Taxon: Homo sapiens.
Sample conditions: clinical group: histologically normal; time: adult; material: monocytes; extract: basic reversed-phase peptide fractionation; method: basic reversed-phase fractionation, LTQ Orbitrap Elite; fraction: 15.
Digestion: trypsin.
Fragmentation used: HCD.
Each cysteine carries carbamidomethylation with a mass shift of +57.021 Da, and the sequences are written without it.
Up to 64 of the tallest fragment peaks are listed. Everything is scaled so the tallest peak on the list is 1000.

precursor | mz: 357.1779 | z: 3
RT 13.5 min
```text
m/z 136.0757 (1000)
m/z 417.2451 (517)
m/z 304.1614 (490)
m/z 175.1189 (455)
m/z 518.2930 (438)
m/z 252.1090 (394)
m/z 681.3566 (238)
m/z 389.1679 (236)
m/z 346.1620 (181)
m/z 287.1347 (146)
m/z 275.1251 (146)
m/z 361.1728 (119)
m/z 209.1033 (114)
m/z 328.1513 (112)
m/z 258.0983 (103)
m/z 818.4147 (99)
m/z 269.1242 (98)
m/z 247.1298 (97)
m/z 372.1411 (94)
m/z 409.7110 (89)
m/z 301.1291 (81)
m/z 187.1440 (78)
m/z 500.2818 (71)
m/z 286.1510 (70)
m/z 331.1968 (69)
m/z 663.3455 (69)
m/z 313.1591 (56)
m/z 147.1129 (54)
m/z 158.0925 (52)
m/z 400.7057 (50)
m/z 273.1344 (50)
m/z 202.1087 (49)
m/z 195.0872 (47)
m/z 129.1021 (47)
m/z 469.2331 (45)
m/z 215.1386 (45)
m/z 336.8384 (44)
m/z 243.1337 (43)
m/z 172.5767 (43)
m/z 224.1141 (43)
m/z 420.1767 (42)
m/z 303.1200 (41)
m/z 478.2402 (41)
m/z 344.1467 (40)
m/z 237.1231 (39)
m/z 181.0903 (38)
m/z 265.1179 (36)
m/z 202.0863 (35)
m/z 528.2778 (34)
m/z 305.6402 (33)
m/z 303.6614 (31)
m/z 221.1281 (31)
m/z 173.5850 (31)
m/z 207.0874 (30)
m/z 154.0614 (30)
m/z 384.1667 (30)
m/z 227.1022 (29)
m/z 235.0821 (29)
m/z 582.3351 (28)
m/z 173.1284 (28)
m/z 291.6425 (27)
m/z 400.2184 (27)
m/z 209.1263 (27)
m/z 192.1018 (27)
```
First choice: (carb)-AHHYTIER [99%]
Modifications: carbamylation on the N-terminus | Molecular formula: C46H68N16O14 | Calculated mass: 1068.5101 Da | Precursor mass error: +1.7 ppm | Bond coverage: 7 of 7 | Organism: Homo sapiens | Measured neutral mass: 1068.512 Da | Residues whose order the peaks leave open: none
Fragment annotation: [(136.0757, "Imm-Y"), (417.2451, "y3"), (304.1614, "y2"), (175.1189, "y1"), (518.2930, "y4"), (252.1090, "b2"), (681.3566, "y5"), (389.1679, "b3"), (287.1347, "y2-NH3"), (275.1251, "int(HH)"), (361.1728, "a3"), (818.4147, "y6"), (247.1298, "int(HH-CO)"), (409.7110, "y6²⁺"), (301.1291, "int(HY)"), (187.1440, "int(TI-CO)"), (500.2818, "y4-H2O"), (286.1510, "y2-H2O"), (663.3455, "y5-H2O"), (158.0925, "y1-NH3"), (400.7057, "y6-H2O²⁺"), (273.1344, "int(HY-CO)"), (195.0872, "b3²⁺"), (469.2331, "y7-H2O²⁺"), (215.1386, "int(TI)"), (243.1337, "int(IE)"), (224.1141, "a2"), (478.2402, "y7²⁺"), (237.1231, "int(YT-CO)"), (265.1179, "int(YT)"), (400.2184, "y3-NH3"), (209.1263, "y3²⁺")]